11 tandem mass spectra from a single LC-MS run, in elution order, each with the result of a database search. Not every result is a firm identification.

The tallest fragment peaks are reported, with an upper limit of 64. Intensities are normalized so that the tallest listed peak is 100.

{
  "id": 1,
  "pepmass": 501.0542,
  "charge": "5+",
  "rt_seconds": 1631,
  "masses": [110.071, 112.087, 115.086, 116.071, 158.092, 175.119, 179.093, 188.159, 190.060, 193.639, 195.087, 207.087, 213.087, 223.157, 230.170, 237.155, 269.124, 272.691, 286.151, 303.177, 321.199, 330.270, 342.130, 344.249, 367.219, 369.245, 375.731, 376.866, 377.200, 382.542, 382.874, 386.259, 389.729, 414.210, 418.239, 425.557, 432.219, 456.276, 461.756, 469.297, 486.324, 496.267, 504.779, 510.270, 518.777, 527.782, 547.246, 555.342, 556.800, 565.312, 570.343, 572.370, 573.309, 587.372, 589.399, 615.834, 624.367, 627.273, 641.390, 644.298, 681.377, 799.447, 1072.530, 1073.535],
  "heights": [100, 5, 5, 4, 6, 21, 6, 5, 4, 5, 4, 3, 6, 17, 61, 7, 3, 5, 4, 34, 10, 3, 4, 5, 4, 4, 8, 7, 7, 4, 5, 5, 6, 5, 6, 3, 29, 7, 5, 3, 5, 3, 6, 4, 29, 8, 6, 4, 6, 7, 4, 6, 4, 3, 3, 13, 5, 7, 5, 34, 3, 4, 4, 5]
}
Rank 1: (+229.16)-RSVS(+79.97)HGSNHTQK(+229.16)PDEQR
How sure: 0.98
Mods: a TMT 6/10/11-plex tag on the N-terminus, phosphorylation on S4 and a TMT 6/10/11-plex tag on K12
Theoretical neutral mass: 2500.2338 Da
Organism: Homo sapiens
Explained peaks:
y1 175.119
y2 303.177
y3 432.219
y4 547.246
y5 644.298
y7²⁺ 565.312
y8²⁺ 615.834
b1²⁺ 193.639
b2²⁺ 237.155
b3 572.370
y1-NH3 158.092
y2-NH3 286.151
y3-H2O 414.210
y5-NH3 627.273
y7-NH3²⁺ 556.800
b2-NH3 456.276
b3-NH3 555.342
b4-H3PO4 641.390
b4-H3PO4²⁺ 321.199
b5-H3PO4²⁺ 389.729
b6-H3PO4²⁺ 418.239
b7-H3PO4²⁺ 461.756
b8-H3PO4²⁺ 518.777
int HG 195.087
int PD 213.087
int PDE 342.130
int QK(+229.16) 486.324
int K(+229.16)PD 570.343
int TQK(+229.16) 587.372
imm(H) 110.071
imm(R-NH3) 112.087
intact tag 230.170

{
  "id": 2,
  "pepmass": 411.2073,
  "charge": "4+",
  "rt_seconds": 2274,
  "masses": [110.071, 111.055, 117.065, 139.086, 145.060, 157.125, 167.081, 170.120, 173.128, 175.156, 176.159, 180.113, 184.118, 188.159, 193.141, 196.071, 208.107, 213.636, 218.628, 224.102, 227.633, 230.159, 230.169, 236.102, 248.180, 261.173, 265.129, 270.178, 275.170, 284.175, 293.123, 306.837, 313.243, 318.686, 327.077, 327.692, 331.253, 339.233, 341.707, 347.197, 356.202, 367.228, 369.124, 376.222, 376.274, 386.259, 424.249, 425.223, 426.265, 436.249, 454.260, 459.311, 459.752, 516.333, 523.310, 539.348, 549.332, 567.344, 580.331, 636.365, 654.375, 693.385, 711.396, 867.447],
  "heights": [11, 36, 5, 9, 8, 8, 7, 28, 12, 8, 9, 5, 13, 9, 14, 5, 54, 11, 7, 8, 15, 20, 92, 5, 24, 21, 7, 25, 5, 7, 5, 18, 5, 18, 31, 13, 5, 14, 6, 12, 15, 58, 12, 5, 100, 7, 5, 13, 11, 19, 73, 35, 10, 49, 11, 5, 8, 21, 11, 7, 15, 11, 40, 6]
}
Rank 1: (+229.16)-HSLSGSS(+79.97)PGM(+15.99)K(+229.16)
How sure: 0.85
Other candidates: (+229.16)-HSLSGS(+79.97)SPGM(+15.99)K(+229.16) 0.15
Positional isomers that this scan does not fully resolve.
Mods: a TMT 6/10/11-plex tag on the N-terminus, phosphorylation on S7, oxidation on M10 and a TMT 6/10/11-plex tag on K11
Theoretical neutral mass: 1640.7999 Da
Organism: Homo sapiens
Explained peaks under the best match:
y1 376.274
y2 523.310
y3 580.331
b1 367.228
b1²⁺ 184.118
b2 454.260
b2²⁺ 227.633
b3 567.344
b3²⁺ 284.175
b4 654.375
b4²⁺ 327.692
b5 711.396
b5²⁺ 356.202
y2-CH4SO 459.311
y3-CH4SO 516.333
b2-H2O 436.249
b2-H2O²⁺ 218.628
b3-H2O 549.332
b3-H2O²⁺ 275.170
b4-H2O 636.365
b4-H2O²⁺ 318.686
b5-H2O 693.385
b5-H2O²⁺ 347.197
b7-H3PO4 867.447
a1 339.233
a2 426.265
a3 539.348
int SG-CO 117.065
int SG 145.060
imm(H) 110.071
intact tag 230.169

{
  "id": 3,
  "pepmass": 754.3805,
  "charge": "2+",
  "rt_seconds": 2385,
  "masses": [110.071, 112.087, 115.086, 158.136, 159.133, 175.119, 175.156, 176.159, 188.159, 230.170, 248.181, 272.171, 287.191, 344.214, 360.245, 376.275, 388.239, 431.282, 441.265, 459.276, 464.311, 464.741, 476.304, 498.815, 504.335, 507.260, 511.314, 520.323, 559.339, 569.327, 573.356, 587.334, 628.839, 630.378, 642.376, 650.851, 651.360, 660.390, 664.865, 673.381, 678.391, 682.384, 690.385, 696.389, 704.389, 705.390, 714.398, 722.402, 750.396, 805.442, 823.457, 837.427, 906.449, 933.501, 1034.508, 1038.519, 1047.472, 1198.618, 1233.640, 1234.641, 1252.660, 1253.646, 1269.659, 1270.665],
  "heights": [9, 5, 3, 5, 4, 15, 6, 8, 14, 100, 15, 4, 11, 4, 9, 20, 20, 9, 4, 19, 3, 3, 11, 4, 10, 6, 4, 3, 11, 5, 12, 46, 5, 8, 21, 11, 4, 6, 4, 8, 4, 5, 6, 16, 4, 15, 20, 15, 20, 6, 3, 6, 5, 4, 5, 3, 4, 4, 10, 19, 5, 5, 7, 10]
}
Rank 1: (+229.16)-GTAQYSS(+79.97)QK(+229.16)
How sure: 0.99
Mods: a TMT 6/10/11-plex tag on the N-terminus, phosphorylation on S7 and a TMT 6/10/11-plex tag on K9
Theoretical neutral mass: 1506.7485 Da
Organism: Homo sapiens
Explained peaks:
y1 376.275
y2 504.335
b1 287.191
b2 388.239
b3 459.276
b4 587.334
b5 750.396
b6 837.427
y3-H3PO4 573.356
y4-H3PO4 660.390
y5-H3PO4 823.457
b3-H2O 441.265
b4-H2O 569.327
b7-H3PO4 906.449
b8-H3PO4 1034.508
a2 360.245
a3 431.282
a4 559.339
a5 722.402
parent-H3PO4²⁺ 705.390
intact tag 230.170

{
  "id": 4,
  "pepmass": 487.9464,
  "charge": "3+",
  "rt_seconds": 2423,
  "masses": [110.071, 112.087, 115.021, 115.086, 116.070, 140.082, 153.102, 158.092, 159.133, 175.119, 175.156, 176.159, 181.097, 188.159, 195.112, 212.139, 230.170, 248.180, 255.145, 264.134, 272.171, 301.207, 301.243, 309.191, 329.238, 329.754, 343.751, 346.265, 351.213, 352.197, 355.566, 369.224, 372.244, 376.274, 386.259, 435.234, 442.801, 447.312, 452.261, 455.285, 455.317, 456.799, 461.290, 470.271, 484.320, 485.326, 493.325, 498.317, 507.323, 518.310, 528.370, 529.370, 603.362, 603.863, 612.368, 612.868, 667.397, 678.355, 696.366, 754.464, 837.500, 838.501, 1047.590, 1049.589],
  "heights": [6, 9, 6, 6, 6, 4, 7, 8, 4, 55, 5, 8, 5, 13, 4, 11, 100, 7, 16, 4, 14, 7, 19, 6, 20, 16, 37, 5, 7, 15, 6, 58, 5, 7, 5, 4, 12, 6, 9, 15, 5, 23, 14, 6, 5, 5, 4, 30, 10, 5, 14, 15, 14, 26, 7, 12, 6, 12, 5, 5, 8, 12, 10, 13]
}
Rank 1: (+229.16)-VK(+229.16)PET(+79.97)PPR
How sure: 0.99
Mods: a TMT 6/10/11-plex tag on the N-terminus, a TMT 6/10/11-plex tag on K2 and phosphorylation on T5
Theoretical neutral mass: 1460.8158 Da
Organism: Homo sapiens
Explained peaks:
y1 175.119
y2 272.171
y3 369.224
b1 329.238
b2²⁺ 343.751
b4²⁺ 456.799
y1-NH3 158.092
y2-NH3 255.145
y3-H2O 351.213
y3-NH3 352.197
y4-H3PO4 452.261
y6-H3PO4 678.355
y7-H3PO4²⁺ 518.310
b5-H3PO4²⁺ 498.317
a1 301.243
parent-H3PO4³⁺ 455.285
int PP 195.112
int K(+229.16)P 455.317
imm(R-NH3) 112.087
intact tag 230.170

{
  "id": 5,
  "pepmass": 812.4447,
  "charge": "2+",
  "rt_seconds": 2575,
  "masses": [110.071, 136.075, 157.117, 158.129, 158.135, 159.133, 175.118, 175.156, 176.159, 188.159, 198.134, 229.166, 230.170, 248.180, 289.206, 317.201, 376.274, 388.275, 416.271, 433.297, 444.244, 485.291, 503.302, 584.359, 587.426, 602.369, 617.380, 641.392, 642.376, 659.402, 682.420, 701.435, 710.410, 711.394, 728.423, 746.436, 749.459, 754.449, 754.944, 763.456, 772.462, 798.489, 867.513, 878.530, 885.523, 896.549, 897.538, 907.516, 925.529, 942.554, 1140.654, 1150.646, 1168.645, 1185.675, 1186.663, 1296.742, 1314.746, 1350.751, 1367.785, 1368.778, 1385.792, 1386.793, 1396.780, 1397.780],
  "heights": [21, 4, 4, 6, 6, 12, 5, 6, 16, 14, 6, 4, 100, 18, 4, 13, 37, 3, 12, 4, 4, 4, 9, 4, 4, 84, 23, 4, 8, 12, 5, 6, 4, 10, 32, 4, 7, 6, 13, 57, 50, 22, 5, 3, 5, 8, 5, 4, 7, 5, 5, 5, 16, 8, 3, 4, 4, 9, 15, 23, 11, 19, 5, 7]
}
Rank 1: (+229.16)-SVSRS(+79.97)PVPEK(+229.16)
How sure: 0.99
Mods: a TMT 6/10/11-plex tag on the N-terminus, phosphorylation on S5 and a TMT 6/10/11-plex tag on K10
Theoretical neutral mass: 1622.8799 Da
Organism: Homo sapiens
Explained peaks:
y1 376.274
y3 602.369
y4 701.435
y5 798.489
b1 317.201
b2 416.271
b3 503.302
b4 659.402
y3-H2O 584.359
y6-H3PO4 867.513
b3-H2O 485.291
b4-H2O 641.392
b4-NH3 642.376
b5-H3PO4 728.423
b9-H3PO4 1150.646
a1 289.206
a2 388.275
parent-H3PO4²⁺ 763.456
intact tag 230.170

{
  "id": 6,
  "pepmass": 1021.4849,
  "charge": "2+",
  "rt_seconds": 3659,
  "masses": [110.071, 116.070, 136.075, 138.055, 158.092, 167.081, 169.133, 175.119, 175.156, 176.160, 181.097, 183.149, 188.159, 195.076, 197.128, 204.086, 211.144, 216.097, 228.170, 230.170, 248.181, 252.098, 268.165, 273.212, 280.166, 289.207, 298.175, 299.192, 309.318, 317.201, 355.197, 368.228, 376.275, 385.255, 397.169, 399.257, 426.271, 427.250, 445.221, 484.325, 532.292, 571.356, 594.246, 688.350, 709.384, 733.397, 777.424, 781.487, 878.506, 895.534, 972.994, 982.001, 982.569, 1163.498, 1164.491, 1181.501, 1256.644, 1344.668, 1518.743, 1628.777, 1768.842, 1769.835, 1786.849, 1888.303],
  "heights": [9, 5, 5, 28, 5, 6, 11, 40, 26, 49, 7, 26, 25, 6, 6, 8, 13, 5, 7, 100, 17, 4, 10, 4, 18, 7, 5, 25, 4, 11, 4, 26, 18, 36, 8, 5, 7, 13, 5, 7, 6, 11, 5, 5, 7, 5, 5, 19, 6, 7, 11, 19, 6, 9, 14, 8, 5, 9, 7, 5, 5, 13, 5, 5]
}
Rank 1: (+229.16)-S(+79.97)QSSSNC(+57.02)SNPISVPLR
How sure: 0.70
Other candidates: (+229.16)-SQSS(+79.97)SNC(+57.02)SNPISVPLR 0.15; (+229.16)-SQSSS(+79.97)NC(+57.02)SNPISVPLR 0.15
Positional isomers that this scan does not fully resolve.
Organism: Homo sapiens
Explained peaks under the best match:
y1 175.119
y3 385.255
y4 484.325
y5 571.356
y7 781.487
y8 895.534
y9 982.569
y11 1256.644
b1 397.169
y1-NH3 158.092
y3-NH3 368.228
y8-NH3 878.506
y15-NH3 1628.777
b2-H3PO4 427.250
b3-H2O 594.246
b5-H3PO4 688.350
b9-H3PO4 1163.498
int PIS-H2O 280.166
int PIS 298.175
intact tag 230.170

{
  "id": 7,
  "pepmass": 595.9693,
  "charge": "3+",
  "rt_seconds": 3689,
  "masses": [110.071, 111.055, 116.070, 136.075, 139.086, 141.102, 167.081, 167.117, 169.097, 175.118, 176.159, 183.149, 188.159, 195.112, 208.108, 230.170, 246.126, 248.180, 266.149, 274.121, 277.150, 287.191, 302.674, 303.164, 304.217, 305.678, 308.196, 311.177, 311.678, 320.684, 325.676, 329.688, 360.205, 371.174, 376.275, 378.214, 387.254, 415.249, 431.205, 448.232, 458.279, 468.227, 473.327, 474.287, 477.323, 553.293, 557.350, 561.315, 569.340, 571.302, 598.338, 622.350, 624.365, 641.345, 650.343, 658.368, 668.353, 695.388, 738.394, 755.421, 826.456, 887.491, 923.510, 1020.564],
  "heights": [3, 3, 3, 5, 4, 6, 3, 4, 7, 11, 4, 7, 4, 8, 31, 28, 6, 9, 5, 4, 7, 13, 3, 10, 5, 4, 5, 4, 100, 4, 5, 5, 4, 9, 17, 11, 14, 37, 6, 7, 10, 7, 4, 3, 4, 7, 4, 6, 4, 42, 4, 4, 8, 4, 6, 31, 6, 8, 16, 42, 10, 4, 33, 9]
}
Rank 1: (+229.16)-GQSS(+79.97)PPPAPPIC(+57.02)LR
How sure: 0.80
Other candidates: (+229.16)-GQS(+79.97)SPPPAPPIC(+57.02)LR 0.15
Positional isomers that this scan does not fully resolve.
Organism: Homo sapiens
Explained peaks under the best match:
y1 175.118
y3 448.232
y4 561.315
y5 658.368
y5²⁺ 329.688
y6 755.421
y6²⁺ 378.214
y7 826.456
y8 923.510
y9 1020.564
b1 287.191
b2 415.249
y3-NH3 431.205
y5-NH3 641.345
y6-NH3 738.394
b4-H3PO4 571.302
b5-H3PO4 668.353
a2 387.254
a3 474.287
int PA-CO 141.102
int PP-CO 167.117
int PA 169.097
int PP 195.112
int IC(+57.02)-CO 246.126
int PPA 266.149
int IC(+57.02) 274.121
int PPI 308.196
int PIC(+57.02) 371.174
int PPIC(+57.02) 468.227
intact tag 230.170

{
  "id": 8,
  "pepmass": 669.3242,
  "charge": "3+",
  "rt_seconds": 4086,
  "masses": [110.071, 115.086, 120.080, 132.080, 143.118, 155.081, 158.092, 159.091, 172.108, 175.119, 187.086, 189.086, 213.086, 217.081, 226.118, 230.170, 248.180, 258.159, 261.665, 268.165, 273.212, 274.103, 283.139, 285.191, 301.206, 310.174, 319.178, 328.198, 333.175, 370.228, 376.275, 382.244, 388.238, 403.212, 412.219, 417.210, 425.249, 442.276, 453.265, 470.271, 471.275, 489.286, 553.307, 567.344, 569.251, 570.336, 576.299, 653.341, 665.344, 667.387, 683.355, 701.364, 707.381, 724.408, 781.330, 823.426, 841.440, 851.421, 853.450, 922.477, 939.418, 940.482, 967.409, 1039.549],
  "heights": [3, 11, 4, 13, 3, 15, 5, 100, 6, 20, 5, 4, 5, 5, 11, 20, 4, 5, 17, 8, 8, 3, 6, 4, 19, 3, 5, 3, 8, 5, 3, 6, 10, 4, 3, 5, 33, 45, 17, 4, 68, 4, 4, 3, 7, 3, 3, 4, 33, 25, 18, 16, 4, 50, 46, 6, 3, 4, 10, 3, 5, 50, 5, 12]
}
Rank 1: (+229.16)-AST(+79.97)PDWVSEGPQPGLR
How sure: 0.95
Mods: a TMT 6/10/11-plex tag on the N-terminus and phosphorylation on T3
Theoretical neutral mass: 2004.9509 Da
Organism: Homo sapiens
Explained peaks:
y1 175.119
y4 442.276
y5 570.336
y6 667.387
y7 724.408
y8 853.450
y9 940.482
y10 1039.549
b1 301.206
b2 388.238
b3 569.251
b5 781.330
b6 967.409
y1-NH3 158.092
y3-NH3 328.198
y4-NH3 425.249
y5-NH3 553.307
y7-NH3 707.381
y9-H2O 922.477
b2-H2O 370.228
b3-H3PO4 471.275
b5-H3PO4 683.355
a1 273.212
a6 939.418
int GP 155.081
int SE-CO 189.086
int PD 213.086
int SE 217.081
int PQ 226.118
int PGL 268.165
int SEG 274.103
int GPQ 283.139
imm(W) 159.091
intact tag 230.170

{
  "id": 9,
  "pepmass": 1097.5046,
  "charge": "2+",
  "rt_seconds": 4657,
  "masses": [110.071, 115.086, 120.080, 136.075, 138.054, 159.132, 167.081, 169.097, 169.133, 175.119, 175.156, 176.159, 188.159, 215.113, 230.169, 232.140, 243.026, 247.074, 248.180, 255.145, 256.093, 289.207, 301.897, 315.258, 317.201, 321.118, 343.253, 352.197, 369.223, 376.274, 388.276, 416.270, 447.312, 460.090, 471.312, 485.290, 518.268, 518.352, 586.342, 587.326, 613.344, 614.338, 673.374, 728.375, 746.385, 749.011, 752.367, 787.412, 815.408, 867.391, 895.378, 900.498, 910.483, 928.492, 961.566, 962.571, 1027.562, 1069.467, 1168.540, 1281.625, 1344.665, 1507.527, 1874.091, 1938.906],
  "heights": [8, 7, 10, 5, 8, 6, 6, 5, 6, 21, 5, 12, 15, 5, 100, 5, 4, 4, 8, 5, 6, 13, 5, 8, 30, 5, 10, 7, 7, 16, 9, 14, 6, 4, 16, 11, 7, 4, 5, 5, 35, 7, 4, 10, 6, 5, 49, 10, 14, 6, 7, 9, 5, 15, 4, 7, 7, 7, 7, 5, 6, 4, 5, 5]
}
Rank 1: (+229.16)-SVS(+79.97)ENSLVAMDFSGQTGR
How sure: 0.60
Other candidates: (+229.16)-SVSENS(+79.97)LVAMDFSGQTGR 0.35
Positional isomers that this scan does not fully resolve.
Organism: Homo sapiens
Explained peaks under the best match:
y1 175.119
y2 232.140
y5 518.268
y7 752.367
y8 867.391
y10 1069.467
y11 1168.540
y12 1281.625
b1 317.201
b2 416.270
y2-NH3 215.113
b3-H3PO4 485.290
b4-H3PO4 614.338
b5-H3PO4 728.375
b6-H3PO4 815.408
b6-H2O 895.378
b7-H3PO4 928.492
b8-H3PO4 1027.562
b11-H3PO4 1344.665
a1 289.207
a2 388.276
imm(F) 120.080
intact tag 230.169

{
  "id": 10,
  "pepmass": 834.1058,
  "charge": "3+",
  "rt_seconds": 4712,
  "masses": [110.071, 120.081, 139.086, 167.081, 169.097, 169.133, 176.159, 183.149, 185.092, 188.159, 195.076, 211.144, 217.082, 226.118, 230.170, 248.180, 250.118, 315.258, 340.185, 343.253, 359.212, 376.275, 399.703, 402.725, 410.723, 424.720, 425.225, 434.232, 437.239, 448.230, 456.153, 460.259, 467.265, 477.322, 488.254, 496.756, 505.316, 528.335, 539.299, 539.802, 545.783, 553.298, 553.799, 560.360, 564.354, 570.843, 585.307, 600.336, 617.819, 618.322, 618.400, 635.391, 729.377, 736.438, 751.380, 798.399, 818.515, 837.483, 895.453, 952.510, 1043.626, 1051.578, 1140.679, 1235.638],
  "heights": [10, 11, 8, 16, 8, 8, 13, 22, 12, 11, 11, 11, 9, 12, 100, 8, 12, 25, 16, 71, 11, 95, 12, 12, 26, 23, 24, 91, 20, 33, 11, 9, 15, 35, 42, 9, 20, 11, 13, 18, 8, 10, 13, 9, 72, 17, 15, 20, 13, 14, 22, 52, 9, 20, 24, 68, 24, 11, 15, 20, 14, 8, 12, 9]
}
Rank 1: (+229.16)-EEPPS(+79.97)PIEATPPQSLLEK(+229.16)
How sure: 0.99
Mods: a TMT 6/10/11-plex tag on the N-terminus, phosphorylation on S5 and a TMT 6/10/11-plex tag on K18
Theoretical neutral mass: 2499.2915 Da
Organism: Homo sapiens
Explained peaks:
y1 376.275
y2 505.316
y3 618.400
y5 818.515
y7 1043.626
y8 1140.679
y8²⁺ 570.843
b1 359.212
b2 488.254
b3 585.307
b5-H3PO4 751.380
a2 460.259
int PIE 340.185
intact tag 230.170

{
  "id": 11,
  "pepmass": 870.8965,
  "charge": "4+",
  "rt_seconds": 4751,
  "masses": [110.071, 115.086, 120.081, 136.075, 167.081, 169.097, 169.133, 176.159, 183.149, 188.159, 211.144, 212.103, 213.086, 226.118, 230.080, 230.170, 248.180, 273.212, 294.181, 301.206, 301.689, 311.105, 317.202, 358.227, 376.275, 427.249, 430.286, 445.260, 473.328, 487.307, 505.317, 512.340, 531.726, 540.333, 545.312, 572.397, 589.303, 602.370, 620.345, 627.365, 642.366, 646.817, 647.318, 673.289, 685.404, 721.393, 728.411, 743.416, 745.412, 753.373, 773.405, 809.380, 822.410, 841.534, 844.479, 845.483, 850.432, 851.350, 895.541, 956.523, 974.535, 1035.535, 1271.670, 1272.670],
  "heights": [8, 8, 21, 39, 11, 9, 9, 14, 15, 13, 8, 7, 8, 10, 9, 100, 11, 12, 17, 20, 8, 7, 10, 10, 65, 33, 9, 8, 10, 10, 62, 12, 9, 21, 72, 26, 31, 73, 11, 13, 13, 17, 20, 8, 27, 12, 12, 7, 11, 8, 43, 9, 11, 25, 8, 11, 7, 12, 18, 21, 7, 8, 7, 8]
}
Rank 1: (+229.16)-AGSIS(+79.97)TLDSLDFARYS(+79.97)DDGNRETDEK(+229.16)
How sure: 0.25
Other candidates: (+229.16)-AGSIS(+79.97)TLDSLDFARY(+79.97)SDDGNRETDEK(+229.16) 0.20; (+229.16)-AGS(+79.97)ISTLDSLDFARY(+79.97)SDDGNRETDEK(+229.16) 0.10; (+229.16)-AGS(+79.97)ISTLDSLDFARYS(+79.97)DDGNRETDEK(+229.16) 0.10; anything else 0.35
Positional isomers that this scan does not fully resolve.
Explained peaks under the best match:
y1 376.275
y2 505.317
y3 620.345
y4 721.393
y5 850.432
y8²⁺ 589.303
y9²⁺ 646.817
b1 301.206
b2 358.227
b3 445.260
y2-H2O 487.307
b3-H2O 427.249
b4-H2O 540.333
b5-H3PO4 627.365
b6-H3PO4 728.411
b8-H3PO4 956.523
b11-H3PO4 1271.670
a1 273.212
imm(F) 120.081
imm(Y) 136.075
intact tag 230.170
y9²⁺ M+1 647.318
b11-H3PO4 M+1 1272.670

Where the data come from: The sample material stems from Homo sapiens. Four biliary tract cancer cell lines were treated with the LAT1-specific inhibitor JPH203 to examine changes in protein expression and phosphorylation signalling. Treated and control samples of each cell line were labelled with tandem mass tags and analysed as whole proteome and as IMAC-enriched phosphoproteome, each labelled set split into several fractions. The sample: strain: KKU-100; material: biliary tract cancer cells; extract: IMAC phosphopeptide enrichment. For digestion, trypsin was used. The data come from Q Exactive.